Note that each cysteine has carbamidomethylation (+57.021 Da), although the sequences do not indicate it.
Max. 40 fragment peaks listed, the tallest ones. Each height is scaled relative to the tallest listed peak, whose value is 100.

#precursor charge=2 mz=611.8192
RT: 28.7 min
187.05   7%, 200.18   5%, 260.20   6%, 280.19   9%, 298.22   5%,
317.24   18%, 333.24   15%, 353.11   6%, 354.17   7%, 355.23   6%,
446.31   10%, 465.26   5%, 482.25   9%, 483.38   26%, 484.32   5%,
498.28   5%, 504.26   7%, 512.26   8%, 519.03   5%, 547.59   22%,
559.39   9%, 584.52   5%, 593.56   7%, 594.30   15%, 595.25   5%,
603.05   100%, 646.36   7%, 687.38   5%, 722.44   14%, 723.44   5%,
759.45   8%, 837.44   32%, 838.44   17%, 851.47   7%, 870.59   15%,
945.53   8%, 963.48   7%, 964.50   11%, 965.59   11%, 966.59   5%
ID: EGAKDYIEGIK - 99%
Calculated mass: 1221.6241 Da
Mass error: -0.2 ppm
Intensity explained: 70%
Backbone bonds with an ion: 9 of 10
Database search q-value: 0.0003
Neutral mass: 1221.624 Da
Order not shown by the fragments: I10-K11
Ions assigned: 260.20 y2, 317.24 y3, 446.31 y4, 559.39 y5, 280.19 y5 2+, 722.44 y6, 837.44 y7, 965.59 y8, 519.03 y9 2+, 547.59 y10 2+, 187.05 b2, 963.48 b9, 482.25 b9 2+, 646.36 b6-H2O, 759.45 b7-H2O, 945.53 b9-H2O, 483.38 y8 2+ or b5-H2O, 603.05 parent-H2O 2+, 723.44 y6 13C, 838.44 y7 13C, 966.59 y8 13C

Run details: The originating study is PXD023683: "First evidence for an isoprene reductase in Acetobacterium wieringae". Sample conditions: organism: enrichment culture (Acetobacterium wieringae and Comamonas sp.); material: cells; medium: H2/bicarbonate minimal medium; treatment: isoprene; time: 10 days. The proteins had been digested by trypsin. The peptide ions were fragmented by HCD; the mass spectrometer was Orbitrap Fusion Lumos. MS2 resolution: low (0.5 m/z tolerance).